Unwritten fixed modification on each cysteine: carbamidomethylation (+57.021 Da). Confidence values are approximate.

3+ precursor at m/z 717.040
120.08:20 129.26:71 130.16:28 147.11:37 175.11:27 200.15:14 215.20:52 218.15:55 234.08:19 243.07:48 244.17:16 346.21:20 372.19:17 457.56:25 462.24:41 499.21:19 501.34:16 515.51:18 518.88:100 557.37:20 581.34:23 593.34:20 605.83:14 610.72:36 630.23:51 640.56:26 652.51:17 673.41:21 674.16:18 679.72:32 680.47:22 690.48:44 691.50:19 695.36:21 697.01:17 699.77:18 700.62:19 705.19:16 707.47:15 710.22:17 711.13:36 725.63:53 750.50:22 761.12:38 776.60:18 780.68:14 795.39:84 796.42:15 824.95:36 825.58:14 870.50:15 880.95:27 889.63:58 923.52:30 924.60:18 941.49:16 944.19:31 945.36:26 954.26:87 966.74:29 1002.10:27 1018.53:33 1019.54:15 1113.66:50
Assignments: y9^2+ at 518.88, y18^2+ at 954.26, y7 at 795.39, y17^2+ at 889.63, y2 at 218.15, y14^2+ at 725.63, a2 at 215.20, b11 at 1113.66, b2 at 243.07, y15^2+ at 761.12, y1 at 147.11, parent-18^3+ at 711.13, y16^2+ at 824.95, y19^2+ at 1018.53, y19^3+ at 679.72, y8 at 923.52, b18^2+ at 966.74, b19^2+ at 1002.10, y12^2+ at 640.56, y5 at 581.34, b11^2+ at 557.37, y17^3+ at 593.34, y8 isotope at 924.60, b3 at 372.19, y13^2+ at 697.01, b4 at 501.34, b9 at 941.49, y7 isotope at 796.42, b8 at 870.50, y2-18 at 200.15
Peptide call: LEEEKAGIAGDIKDVYAEAK
Chance of being right: 0.99
Modified residues: none; Chemical formula: C94H153N23O34; Share of listed intensity explained: 57%; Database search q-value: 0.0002; Source protein: UPF0335 protein BK022_24425 (BK022_24425, A0A1S1P472); Position in protein: 29-48; Observed mass: 2148.098 Da; Stretches of unproven order: G10-D11, D14-V15, Y16-E18

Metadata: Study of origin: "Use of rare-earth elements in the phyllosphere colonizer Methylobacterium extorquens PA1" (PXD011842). The sample analysed here came from Methylorubrum extorquens PA1. Sample details: strain: PA1; material: bacterial cells. Proteins were cut into peptides with trypsin. Mass spectrometer: Orbitrap Fusion. Fragmentation method: HCD. Fragment tolerance: 0.5 m/z.